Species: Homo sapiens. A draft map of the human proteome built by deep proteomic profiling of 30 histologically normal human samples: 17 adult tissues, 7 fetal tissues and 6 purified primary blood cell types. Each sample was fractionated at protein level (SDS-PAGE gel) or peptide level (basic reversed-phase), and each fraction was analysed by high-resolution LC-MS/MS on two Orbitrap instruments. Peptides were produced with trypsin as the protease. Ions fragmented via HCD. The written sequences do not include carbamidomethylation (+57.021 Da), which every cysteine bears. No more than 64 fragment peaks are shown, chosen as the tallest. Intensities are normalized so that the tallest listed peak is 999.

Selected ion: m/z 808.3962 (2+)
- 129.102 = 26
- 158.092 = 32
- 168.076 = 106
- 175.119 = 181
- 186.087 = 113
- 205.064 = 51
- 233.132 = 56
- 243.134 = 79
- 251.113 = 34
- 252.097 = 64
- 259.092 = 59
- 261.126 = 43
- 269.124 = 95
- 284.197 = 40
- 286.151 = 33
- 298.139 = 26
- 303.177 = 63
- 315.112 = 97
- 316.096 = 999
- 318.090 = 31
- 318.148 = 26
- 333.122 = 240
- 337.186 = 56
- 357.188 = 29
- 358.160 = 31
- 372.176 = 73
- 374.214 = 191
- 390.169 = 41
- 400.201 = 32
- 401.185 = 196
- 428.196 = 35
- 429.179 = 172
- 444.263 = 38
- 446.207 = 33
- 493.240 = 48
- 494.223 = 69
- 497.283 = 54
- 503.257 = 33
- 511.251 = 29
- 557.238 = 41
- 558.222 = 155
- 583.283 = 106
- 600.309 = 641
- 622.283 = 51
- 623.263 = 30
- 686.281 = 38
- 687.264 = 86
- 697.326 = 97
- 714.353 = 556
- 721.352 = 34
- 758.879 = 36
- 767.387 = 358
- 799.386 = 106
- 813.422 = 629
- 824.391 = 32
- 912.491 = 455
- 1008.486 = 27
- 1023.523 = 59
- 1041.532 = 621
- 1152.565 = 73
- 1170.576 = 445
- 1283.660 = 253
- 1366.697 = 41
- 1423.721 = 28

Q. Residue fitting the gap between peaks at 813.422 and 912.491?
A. The residue matching the gap of 99.069 is valine (V), residue mass 99.068.

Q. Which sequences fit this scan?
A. QGM[+15.9949]LEEVVNPEAQR
Confidence in the match: 99%

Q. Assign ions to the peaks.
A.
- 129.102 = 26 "?"
- 158.092 = 32 "a2"
- 168.076 = 106 "b2-H2O"
- 175.119 = 181 "y1"
- 186.087 = 113 "b2"
- 205.064 = 51 "internal GM[+15.9949]"
- 233.132 = 56 "internal M[+15.9949]L-CO"
- 243.134 = 79 "internal LE"
- 251.113 = 34 "?"
- 252.097 = 64 "?"
- 259.092 = 59 "internal EE"
- 261.126 = 43 "internal M[+15.9949]L"
- 269.124 = 95 "b3-CH4SO"
- 284.197 = 40 "?"
- 286.151 = 33 "y2-NH3"
- 298.139 = 26 "internal PEA"
- 303.177 = 63 "y2"
- 315.112 = 97 "b3-H2O"
- 316.096 = 999 "b3-NH3"
- 318.090 = 31 "?"
- 318.148 = 26 "internal GM[+15.9949]L"
- 333.122 = 240 "b3"
- 337.186 = 56 "?"
- 357.188 = 29 "y3-NH3"
- 358.160 = 31 "internal EEV"
- 372.176 = 73 "internal LEE"
- 374.214 = 191 "y3"
- 390.169 = 41 "internal M[+15.9949]LE"
- 400.201 = 32 "?"
- 401.185 = 196 "?"
- 428.196 = 35 "b4-H2O"
- 429.179 = 172 "b4-NH3"
- 444.263 = 38 "?"
- 446.207 = 33 "b4"
- 493.240 = 48 "?"
- 494.223 = 69 "?"
- 497.283 = 54 "?"
- 503.257 = 33 "y4"
- 511.251 = 29 "b5-CH4SO"
- 557.238 = 41 "b5-H2O"
- 558.222 = 155 "b5-NH3"
- 583.283 = 106 "y5-NH3"
- 600.309 = 641 "y5"
- 622.283 = 51 "?"
- 623.263 = 30 "?"
- 686.281 = 38 "b6-H2O"
- 687.264 = 86 "b6-NH3"
- 697.326 = 97 "y6-NH3"
- 714.353 = 556 "y6"
- 721.352 = 34 "?"
- 758.879 = 36 "?"
- 767.387 = 358 "?"
- 799.386 = 106 "precursor-H2O 2+"
- 813.422 = 629 "y7"
- 824.391 = 32 "?"
- 912.491 = 455 "y8"
- 1008.486 = 27 "?"
- 1023.523 = 59 "y9-H2O"
- 1041.532 = 621 "y9"
- 1152.565 = 73 "y10-H2O"
- 1170.576 = 445 "y10"
- 1283.660 = 253 "y11"
- 1366.697 = 41 "y12-CH4SO"
- 1423.721 = 28 "y13-CH4SO"

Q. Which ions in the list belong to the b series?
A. b2, b3 and b4.

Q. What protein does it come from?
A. Cholesterol side-chain cleavage enzyme, mitochondrial (CYP11A1, P05108), residues 219 to 232.